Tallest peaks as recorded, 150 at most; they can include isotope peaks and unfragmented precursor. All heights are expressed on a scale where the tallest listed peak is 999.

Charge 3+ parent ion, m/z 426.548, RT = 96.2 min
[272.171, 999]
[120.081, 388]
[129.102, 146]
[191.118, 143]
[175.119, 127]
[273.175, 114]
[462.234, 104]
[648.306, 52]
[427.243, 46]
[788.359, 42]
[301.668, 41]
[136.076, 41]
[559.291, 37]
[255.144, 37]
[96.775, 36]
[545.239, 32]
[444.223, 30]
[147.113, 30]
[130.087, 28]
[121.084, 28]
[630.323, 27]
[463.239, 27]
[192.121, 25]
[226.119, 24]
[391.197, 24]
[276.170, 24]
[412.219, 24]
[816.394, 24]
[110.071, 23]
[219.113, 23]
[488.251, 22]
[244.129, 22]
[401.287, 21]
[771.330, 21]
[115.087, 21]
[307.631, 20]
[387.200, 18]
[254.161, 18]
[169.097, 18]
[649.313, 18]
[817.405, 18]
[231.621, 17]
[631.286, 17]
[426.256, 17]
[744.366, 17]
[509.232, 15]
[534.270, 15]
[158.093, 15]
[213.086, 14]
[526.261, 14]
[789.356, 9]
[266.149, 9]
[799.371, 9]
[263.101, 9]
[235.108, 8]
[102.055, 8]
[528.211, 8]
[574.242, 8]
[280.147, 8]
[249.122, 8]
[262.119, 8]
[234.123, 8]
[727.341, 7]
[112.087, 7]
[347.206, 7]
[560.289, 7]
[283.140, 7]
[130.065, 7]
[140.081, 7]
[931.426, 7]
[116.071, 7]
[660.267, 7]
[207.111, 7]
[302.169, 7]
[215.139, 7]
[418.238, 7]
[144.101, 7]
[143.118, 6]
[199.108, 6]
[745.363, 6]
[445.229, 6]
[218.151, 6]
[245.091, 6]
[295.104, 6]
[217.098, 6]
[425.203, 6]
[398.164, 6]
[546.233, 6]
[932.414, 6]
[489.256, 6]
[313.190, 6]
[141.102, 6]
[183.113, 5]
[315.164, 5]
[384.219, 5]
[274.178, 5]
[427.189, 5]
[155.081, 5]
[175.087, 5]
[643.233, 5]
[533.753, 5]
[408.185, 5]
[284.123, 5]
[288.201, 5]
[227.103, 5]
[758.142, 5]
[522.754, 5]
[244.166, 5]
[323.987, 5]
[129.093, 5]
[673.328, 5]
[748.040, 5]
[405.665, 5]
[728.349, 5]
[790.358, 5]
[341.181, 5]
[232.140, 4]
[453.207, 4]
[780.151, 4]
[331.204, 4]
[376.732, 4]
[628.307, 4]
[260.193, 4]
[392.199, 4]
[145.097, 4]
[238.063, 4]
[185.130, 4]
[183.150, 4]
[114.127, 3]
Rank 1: AFKDPANFDPR
Est. probability: 0.99
Close rivals: n/a
PTMs: none; Chemical formula: C58H84N16O17; Monoisotopic mass: 1276.6200 Da; Intensity explained: 75%; Cleavages seen: 9 of 10; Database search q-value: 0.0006; Measured neutral mass: 1276.622 Da; Cleavage: one end was not made by the enzyme; Residues the ladder does not order: A1-F2
Ions assigned: 175.119 y1, 272.171 y2, 387.200 y3, 534.270 y4, 648.306 y5, 816.394 y7, 931.426 y8, 219.113 b2, 347.206 b3, 462.234 b4, 231.621 b4++, 559.291 b5, 280.147 b5++, 630.323 b6, 744.366 b7, 158.093 y1-NH3, 254.161 y2-H2O, 255.144 y2-NH3, 631.286 y5-NH3, 799.371 y7-NH3, 444.223 b4-H2O, 727.341 b7-NH3, 191.118 a2, 141.102 internal-PA-CO, 169.097 internal-PA, 213.086 internal-DP, 234.123 internal-NF-CO, 235.108 internal-FD-CO, 244.129 internal-KD, 262.119 internal-NF, 263.101 internal-FD, 276.170 internal-FK, 283.140 internal-PAN, 284.123 internal-DPA, 341.181 internal-KDP, 391.197 internal-FKD, 398.164 internal-DPAN, 412.219 internal-KDPA, 488.251 internal-FKDP, 545.239 internal-PANFD, 112.087 imm. R-NH3, 120.081 imm. F, 121.084 imm. F isotope, 192.121 a2 isotope, 273.175 y2 isotope, 274.178 y2 2nd isotope, 392.199 internal-FKD isotope, 445.229 b4-H2O isotope, 463.239 b4 isotope, 489.256 internal-FKDP isotope, 546.233 internal-PANFD isotope, 560.289 b5 isotope, 649.313 y5 isotope, 728.349 b7-NH3 isotope, 745.363 b7 isotope, 817.405 y7 isotope, 932.414 y8 isotope

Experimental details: Cleavage enzyme: trypsin. The fragmentation method was HCD, and the measurements were made on Q Exactive.